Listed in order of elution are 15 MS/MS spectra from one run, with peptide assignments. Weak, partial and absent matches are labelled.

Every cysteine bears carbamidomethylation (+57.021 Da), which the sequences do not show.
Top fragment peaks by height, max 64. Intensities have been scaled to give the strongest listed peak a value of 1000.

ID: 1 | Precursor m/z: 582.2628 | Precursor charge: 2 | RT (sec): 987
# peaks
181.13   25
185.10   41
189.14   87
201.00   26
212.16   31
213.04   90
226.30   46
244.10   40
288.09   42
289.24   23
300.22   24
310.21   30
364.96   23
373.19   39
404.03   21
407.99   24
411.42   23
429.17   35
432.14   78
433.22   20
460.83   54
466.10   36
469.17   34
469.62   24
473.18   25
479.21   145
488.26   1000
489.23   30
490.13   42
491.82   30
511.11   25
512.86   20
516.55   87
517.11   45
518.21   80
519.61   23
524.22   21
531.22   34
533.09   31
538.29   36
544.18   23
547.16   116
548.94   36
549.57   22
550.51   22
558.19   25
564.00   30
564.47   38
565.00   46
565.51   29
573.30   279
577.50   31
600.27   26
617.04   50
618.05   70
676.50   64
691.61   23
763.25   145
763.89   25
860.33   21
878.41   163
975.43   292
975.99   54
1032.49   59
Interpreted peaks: 288.09 (y2) | 432.14 (y4) | 547.16 (y5) | 763.25 (y7) | 878.41 (y8) | 975.43 (y9) | 189.14 (b2) | 617.04 (b6) | 860.33 (y8-H2O) | 479.21 (y9-H2O 2+) | 488.26 (b5 or y9 2+) | 573.30 (parent-H2O 2+) | 433.22 (y4 isotope)
Leading candidate: STPDSEN(+0.98)GSIR - 0.80; or another sequence or form - 0.20
Observed mass: 1162.511 Da

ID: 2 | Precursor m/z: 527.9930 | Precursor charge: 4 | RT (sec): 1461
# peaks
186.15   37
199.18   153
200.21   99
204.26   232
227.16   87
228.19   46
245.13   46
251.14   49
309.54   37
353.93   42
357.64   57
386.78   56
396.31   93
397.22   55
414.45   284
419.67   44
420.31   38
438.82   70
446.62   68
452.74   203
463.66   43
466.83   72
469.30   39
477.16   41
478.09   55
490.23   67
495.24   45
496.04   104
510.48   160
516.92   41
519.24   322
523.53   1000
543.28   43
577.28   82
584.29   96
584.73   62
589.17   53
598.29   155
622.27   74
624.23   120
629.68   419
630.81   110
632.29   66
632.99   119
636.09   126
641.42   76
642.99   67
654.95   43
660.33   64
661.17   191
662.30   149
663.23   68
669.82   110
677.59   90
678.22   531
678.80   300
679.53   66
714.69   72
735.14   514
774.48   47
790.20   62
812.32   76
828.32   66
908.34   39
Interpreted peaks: 204.26 (y2) | 577.28 (y5) | 414.45 (y7 2+) | 678.22 (y12 2+) | 452.74 (y12 3+) | 245.13 (b2) | 495.24 (b4) | 624.23 (b5) | 519.24 (b9 2+) | 641.42 (b11 2+) | 186.15 (y2-H2O) | 227.16 (b2-H2O) | 510.48 (b9-H2O 2+) | 523.53 (parent-H2O 4+)
Leading candidate: EDLHEEVGKEDLHEEDGK selected as M+1 - 0.99
Chemical formula: C87H134N24O37; Calculated mass: 2106.9342 Da; Observed mass: 2107.943 Da (M+1 peak)

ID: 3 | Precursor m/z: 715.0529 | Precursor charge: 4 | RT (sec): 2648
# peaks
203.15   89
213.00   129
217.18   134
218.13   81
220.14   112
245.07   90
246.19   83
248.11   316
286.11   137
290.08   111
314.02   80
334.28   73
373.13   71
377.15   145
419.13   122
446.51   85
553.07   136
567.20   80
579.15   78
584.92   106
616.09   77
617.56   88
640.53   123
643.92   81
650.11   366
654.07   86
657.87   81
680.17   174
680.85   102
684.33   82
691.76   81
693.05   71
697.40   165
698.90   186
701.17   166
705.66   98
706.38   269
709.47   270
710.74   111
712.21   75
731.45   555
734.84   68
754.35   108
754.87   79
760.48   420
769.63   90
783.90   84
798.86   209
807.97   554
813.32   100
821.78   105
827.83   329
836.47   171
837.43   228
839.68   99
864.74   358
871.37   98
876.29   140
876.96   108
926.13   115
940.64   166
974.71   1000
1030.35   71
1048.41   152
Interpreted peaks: 712.21 (y6) | 813.32 (y7) | 807.97 (y14 2+) | 876.29 (y15 2+) | 584.92 (y15 3+) | 926.13 (y16 2+) | 974.71 (y17 2+) | 650.11 (y17 3+) | 1048.41 (y18 2+) | 760.48 (y20 3+) | 827.83 (y22 3+) | 248.11 (b2) | 377.15 (b3) | 579.15 (b5) | 220.14 (a2) | 710.74 (parent-H2O 4+)
Leading candidate: SCESN(+0.98)SPFPVHPGTPECCTHEGLEK - 0.85; or another sequence or form - 0.15
Chemical formula: C118H177N33O44S3; Calculated mass: 2856.1789 Da; Observed mass: 2856.182 Da

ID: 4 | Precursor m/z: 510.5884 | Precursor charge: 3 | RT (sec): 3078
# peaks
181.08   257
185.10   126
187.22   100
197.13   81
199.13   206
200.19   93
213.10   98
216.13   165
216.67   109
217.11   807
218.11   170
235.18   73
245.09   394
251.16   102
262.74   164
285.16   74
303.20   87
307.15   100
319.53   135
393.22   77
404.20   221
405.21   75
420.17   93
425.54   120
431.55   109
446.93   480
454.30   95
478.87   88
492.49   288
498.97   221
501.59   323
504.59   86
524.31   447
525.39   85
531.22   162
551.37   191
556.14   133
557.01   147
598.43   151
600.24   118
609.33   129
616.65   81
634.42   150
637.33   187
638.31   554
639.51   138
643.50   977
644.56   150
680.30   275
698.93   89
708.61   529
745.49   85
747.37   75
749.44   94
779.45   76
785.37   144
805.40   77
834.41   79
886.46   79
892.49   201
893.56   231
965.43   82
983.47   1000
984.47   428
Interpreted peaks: 218.11 (y2) | 404.20 (y4) | 551.37 (y5) | 638.31 (y6) | 785.37 (y7) | 393.22 (y7 2+) | 886.46 (y8) | 983.47 (y9) | 492.49 (y9 2+) | 600.24 (y11 2+) | 643.50 (y12 2+) | 245.09 (b2) | 892.49 (b8) | 446.93 (b8 2+) | 598.43 (b11-H2O 2+) | 217.11 (a2) | 504.59 (parent-H2O 3+) | 405.21 (y4 isotope) | 984.47 (y9 isotope)
Leading candidate: DESSKPTFSFSVAK - 0.99
Chemical formula: C68H104N16O24; Calculated mass: 1528.7409 Da; Observed mass: 1528.743 Da

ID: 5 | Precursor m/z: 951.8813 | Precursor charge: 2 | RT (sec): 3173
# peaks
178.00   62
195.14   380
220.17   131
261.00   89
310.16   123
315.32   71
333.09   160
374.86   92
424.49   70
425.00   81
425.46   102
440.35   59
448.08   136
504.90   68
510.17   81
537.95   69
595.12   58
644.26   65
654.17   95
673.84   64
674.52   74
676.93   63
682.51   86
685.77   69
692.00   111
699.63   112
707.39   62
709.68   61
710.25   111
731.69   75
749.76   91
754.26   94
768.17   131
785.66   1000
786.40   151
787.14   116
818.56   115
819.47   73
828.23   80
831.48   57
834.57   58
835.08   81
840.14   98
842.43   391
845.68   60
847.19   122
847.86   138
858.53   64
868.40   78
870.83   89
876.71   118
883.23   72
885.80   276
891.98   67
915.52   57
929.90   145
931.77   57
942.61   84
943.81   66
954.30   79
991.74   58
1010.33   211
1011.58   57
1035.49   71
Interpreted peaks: 220.17 (y2) | 333.09 (y3) | 448.08 (y4) | 195.14 (b2) | 310.16 (b3) | 425.00 (b4) | 595.12 (b6) | 710.25 (b7) | 847.19 (b8) | 1010.33 (b9) | 785.66 (b14 2+) | 842.43 (b15 2+) | 510.17 (a5)
Leading candidate: GHDDLGDHYLDCGDLSN - 0.99
Chemical formula: C77H111N23O32S; Calculated mass: 1901.7486 Da; Observed mass: 1901.748 Da

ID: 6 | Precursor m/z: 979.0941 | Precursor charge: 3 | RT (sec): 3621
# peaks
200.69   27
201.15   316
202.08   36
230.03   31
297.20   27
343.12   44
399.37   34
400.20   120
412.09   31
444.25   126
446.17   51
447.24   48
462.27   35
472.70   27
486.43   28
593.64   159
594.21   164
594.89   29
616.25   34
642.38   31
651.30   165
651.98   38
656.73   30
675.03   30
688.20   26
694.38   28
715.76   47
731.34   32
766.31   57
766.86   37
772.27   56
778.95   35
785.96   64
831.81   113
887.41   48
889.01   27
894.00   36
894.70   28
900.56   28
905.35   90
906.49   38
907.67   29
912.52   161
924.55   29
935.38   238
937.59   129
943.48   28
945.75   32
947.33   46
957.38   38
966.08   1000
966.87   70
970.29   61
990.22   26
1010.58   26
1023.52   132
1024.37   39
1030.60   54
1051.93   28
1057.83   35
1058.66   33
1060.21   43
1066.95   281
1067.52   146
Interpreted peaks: 400.20 (y3) | 887.41 (y7) | 444.25 (y7 2+) | 594.21 (y10 2+) | 651.30 (y11 2+) | 766.31 (y13 2+) | 831.81 (y14 2+) | 889.01 (y15 2+) | 937.59 (y16 2+) | 966.08 (y17 2+) | 1023.52 (y18 2+) | 1066.95 (y19 2+) | 912.52 (y25 3+) | 201.15 (b2)
Leading candidate: TVMDGGLESDGPNMTEN(+0.98)GLEDESRPQR - 0.98
Chemical formula: C116H187N35O50S2; Calculated mass: 2934.2607 Da; Observed mass: 2934.260 Da

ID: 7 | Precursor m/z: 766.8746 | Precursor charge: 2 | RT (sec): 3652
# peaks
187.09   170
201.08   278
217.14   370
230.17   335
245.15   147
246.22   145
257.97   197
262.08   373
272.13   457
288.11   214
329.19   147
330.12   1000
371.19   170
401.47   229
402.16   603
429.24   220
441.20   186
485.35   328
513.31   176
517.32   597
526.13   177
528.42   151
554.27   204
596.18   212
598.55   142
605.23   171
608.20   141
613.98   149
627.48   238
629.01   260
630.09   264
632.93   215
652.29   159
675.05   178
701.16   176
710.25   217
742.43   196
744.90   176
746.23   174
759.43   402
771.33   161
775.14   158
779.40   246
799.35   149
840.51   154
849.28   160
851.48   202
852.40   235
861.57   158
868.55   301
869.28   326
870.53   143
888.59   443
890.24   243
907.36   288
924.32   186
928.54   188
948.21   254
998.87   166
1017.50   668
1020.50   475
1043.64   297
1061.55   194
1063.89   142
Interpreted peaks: 288.11 (y2) | 402.16 (y3) | 517.32 (y4) | 759.43 (y6) | 888.59 (y7) | 1017.50 (y8) | 217.14 (b2) | 330.12 (b3) | 429.24 (b4) | 742.43 (y6-NH3)
Leading candidate: TDLVSEEELN(+0.98)NLR - 0.90; or TDLVSEEELNN(+0.98)LR - 0.05
Positional isomers that this scan does not fully resolve.
Chemical formula: C63H105N17O27; Calculated mass: 1531.7366 Da; Observed mass: 1531.735 Da

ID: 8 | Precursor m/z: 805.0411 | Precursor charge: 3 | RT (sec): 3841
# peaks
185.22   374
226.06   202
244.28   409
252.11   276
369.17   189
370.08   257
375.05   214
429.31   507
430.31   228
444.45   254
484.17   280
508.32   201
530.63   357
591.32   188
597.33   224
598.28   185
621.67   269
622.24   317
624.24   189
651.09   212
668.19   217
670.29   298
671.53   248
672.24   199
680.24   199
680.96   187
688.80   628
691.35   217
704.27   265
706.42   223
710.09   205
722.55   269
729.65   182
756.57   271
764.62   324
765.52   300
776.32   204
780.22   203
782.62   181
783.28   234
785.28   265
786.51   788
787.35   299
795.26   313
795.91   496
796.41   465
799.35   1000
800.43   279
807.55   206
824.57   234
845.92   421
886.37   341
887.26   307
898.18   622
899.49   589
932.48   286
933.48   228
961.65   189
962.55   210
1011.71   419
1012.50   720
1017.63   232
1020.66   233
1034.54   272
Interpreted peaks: 429.31 (y4) | 799.35 (y8) | 886.37 (y9) | 1017.63 (y10) | 622.24 (y12 2+) | 672.24 (y13 2+) | 845.92 (y16 2+) | 375.05 (b4) | 807.55 (b15 2+) | 704.27 (b7-H2O) | 800.43 (y8 isotope)
Leading candidate: SSSLDMTPYSTPQMSPATTPANK selected as M+1 - 0.90
Chemical formula: C101H162N26O38S2; Calculated mass: 2411.0985 Da; Observed mass: 2412.101 Da (M+1 peak)

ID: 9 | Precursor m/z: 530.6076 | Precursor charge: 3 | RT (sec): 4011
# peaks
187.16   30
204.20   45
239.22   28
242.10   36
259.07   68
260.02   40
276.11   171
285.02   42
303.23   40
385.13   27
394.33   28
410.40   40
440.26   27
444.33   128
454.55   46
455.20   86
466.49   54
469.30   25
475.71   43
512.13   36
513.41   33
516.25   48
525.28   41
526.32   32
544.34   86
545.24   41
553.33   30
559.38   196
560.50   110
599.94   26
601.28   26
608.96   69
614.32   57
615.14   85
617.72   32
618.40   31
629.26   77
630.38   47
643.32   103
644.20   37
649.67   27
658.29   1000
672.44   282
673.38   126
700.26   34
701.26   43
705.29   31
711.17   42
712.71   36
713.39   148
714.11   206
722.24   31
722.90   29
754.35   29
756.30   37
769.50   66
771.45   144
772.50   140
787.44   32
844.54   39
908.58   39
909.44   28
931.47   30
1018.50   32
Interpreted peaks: 444.33 (y4) | 559.38 (y5) | 672.44 (y6) | 771.45 (y7) | 908.58 (y8) | 455.20 (y8 2+) | 614.32 (y11 2+) | 658.29 (y12 2+) | 276.11 (b2) | 516.25 (b9 2+) | 673.38 (y6 isotope) | 909.44 (y8 isotope)
Leading candidate: FQSGDFHVIN(+0.98)GVLR - 0.90
Chemical formula: C72H108N20O21; Calculated mass: 1588.7998 Da; Observed mass: 1588.801 Da

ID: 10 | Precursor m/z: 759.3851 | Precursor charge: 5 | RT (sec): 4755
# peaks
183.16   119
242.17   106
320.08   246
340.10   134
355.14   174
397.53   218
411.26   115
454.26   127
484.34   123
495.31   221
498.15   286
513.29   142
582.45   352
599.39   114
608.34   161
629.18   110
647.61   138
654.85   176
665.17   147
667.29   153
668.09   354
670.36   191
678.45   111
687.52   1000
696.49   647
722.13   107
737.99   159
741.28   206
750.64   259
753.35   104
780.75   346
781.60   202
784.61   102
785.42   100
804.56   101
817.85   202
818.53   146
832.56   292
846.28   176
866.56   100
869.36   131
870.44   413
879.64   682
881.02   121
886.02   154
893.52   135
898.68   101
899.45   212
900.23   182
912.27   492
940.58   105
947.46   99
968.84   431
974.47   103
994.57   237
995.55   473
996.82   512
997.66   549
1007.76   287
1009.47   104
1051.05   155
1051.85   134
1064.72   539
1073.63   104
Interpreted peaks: 484.34 (y4) | 599.39 (y5) | 670.36 (y6) | 995.55 (y9) | 668.09 (y13 2+) | 696.49 (y14 2+) | 320.08 (b3) | 1051.05 (b20 2+)
Leading candidate: GDFFPPERPQQLPHGLGGIGMGLGPGGQPIDAN(+0.98)HLSK - 0.85; or another sequence or form - 0.15
Chemical formula: C169H258N48O50S; Calculated mass: 3791.8842 Da; Observed mass: 3791.889 Da

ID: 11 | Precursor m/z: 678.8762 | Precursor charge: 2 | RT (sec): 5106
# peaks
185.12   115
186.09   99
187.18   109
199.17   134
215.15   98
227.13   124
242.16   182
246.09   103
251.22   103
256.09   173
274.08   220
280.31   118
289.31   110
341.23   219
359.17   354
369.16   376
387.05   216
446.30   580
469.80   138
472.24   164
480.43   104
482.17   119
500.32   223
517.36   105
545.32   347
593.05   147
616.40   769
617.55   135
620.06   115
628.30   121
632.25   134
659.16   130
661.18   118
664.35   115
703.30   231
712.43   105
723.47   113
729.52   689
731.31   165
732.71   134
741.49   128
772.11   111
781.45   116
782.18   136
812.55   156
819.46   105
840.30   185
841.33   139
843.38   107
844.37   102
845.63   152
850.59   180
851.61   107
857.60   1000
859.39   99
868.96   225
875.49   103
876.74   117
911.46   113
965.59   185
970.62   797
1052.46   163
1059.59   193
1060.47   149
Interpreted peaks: 359.17 (y3) | 446.30 (y4) | 545.32 (y5) | 616.40 (y6) | 729.52 (y7) | 857.60 (y8) | 970.62 (y9) | 593.05 (y11 2+) | 274.08 (b3) | 500.32 (b5) | 628.30 (b6) | 741.49 (b7) | 812.55 (b8) | 341.23 (y3-H2O) | 712.43 (y7-NH3) | 256.09 (b3-H2O) | 369.16 (b4-H2O) | 723.47 (b7-H2O) | 246.09 (a3) | 472.24 (a5) | 617.55 (y6 isotope)
Leading candidate: N(+0.98)GTILQLAVSPSR - 0.98
Chemical formula: C58H101N17O20; Calculated mass: 1355.7409 Da; Observed mass: 1355.738 Da

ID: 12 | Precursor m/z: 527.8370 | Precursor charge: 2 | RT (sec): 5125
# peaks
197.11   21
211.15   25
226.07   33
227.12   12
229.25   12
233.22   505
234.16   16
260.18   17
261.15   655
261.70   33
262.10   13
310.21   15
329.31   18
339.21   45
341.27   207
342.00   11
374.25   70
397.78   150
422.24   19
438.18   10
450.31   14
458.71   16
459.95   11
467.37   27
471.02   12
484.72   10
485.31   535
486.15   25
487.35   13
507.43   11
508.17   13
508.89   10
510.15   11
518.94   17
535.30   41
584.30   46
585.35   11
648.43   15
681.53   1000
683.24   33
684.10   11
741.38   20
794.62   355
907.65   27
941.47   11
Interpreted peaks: 681.53 (y6) | 341.27 (y6 2+) | 794.62 (y7) | 397.78 (y7 2+) | 907.65 (y8) | 261.15 (b2) | 584.30 (b5) | 233.22 (a2) | 585.35 (b5 isotope)
Leading candidate: M(+15.99)LLLPPKVK - 0.98
Chemical formula: C50H91N11O11S; Calculated mass: 1053.6620 Da; Observed mass: 1053.659 Da

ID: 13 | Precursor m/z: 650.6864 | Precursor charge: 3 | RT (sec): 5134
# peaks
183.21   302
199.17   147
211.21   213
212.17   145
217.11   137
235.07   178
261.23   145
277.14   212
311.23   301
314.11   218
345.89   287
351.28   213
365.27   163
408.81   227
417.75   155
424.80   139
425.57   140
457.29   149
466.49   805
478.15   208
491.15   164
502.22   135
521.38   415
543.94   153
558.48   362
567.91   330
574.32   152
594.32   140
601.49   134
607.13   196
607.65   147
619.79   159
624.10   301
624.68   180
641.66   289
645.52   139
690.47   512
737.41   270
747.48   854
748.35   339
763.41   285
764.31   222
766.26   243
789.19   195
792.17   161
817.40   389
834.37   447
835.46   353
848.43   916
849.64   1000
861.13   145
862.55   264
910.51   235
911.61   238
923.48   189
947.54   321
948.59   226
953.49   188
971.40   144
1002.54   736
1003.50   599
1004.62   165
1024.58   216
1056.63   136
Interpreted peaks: 365.27 (y3) | 478.15 (y4) | 690.47 (y6) | 345.89 (y6 2+) | 747.48 (y7) | 848.43 (y8) | 424.80 (y8 2+) | 947.54 (y9) | 558.48 (y11 2+) | 211.21 (b2) | 521.38 (b5) | 834.37 (b8) | 466.49 (b9 2+) | 1002.54 (b10) | 817.40 (b8-NH3) | 457.29 (b9-H2O 2+) | 183.21 (a2) | 748.35 (y7 isotope) | 948.59 (y9 isotope) | 1003.50 (b10 isotope)
Leading candidate: PLPVNPTDPAVTGPDIFAK selected as M+1 - 0.90
Chemical formula: C90H141N21O27; Calculated mass: 1948.0306 Da; Observed mass: 1949.037 Da (M+1 peak)

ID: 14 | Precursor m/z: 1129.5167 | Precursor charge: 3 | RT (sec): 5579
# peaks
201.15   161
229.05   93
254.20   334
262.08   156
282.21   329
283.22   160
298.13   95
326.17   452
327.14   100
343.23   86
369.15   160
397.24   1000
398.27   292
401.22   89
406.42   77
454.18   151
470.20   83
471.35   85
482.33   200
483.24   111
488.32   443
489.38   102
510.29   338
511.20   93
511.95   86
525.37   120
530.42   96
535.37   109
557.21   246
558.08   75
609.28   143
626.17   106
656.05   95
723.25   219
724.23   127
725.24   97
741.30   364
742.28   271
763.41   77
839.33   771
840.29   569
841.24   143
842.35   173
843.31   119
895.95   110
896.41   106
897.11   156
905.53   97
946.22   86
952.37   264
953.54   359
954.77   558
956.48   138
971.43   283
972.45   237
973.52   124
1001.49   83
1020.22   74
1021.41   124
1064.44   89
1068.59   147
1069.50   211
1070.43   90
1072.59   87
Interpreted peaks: 262.08 (y2) | 488.32 (y4) | 742.28 (y6) | 839.33 (y7) | 952.37 (y8) | 905.53 (y16 2+) | 229.05 (b2) | 326.17 (b3) | 397.24 (b4) | 510.29 (b5) | 763.41 (b8) | 470.20 (y4-H2O) | 557.21 (y5-H3PO4) | 741.30 (y7-H3PO4) | 1069.50 (y10-H3PO4) | 201.15 (a2) | 298.13 (a3) | 482.33 (a5) | 398.27 (b4 isotope) | 489.38 (y4 isotope) | 511.20 (b5 isotope) | 558.08 (y5-H3PO4 isotope) | 1070.43 (y10-H3PO4 isotope)
Leading candidate: DLPAIPGVTSPTSDEPPMQASQSQLPSS(+79.97)PEDK - 0.85; or another sequence or form - 0.15
Chemical formula: C140H225N36O57PS; Calculated mass: 3385.5273 Da; Observed mass: 3385.528 Da

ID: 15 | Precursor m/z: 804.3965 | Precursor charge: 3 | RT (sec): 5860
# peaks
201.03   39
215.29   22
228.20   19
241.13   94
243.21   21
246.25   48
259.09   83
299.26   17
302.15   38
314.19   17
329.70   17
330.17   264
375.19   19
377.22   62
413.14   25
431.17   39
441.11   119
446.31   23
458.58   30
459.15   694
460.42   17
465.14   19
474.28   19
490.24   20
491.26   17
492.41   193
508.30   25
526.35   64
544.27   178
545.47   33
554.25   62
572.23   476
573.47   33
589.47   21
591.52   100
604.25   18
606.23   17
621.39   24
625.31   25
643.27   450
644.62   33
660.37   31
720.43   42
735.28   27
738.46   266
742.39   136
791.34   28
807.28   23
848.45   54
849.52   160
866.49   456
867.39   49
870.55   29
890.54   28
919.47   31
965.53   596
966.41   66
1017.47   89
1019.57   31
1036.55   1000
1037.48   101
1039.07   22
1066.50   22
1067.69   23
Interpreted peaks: none made
Leading candidate: unassigned
Observed mass: 2410.168 Da

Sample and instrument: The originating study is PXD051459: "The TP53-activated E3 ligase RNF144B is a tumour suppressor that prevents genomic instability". Organism of origin: Mus musculus. The study asks which proteins the TP53 target E3 ubiquitin ligase RNF144B controls during suppression of transformation. Oncogene-expressing (E1A and HRas G12V) mouse embryonic fibroblasts carrying a control shRNA against Renilla luciferase or an shRNA against Rnf144b were compared by label-free steady-state proteomics in three biological replicates each. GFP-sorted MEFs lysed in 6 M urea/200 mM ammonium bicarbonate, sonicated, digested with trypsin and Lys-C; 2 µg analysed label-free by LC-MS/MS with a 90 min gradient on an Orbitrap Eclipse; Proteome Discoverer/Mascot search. Experimental condition: material: oncogene-expressing (E1A, HRas G12V) mouse embryonic fibroblasts; genotype: control shRNA (Renilla); medium: DMEM with 10% FBS. Digest: trypsin. Precursors were fragmented using HCD; instrument: Orbitrap Eclipse. Fragment tolerance: 0.5 m/z.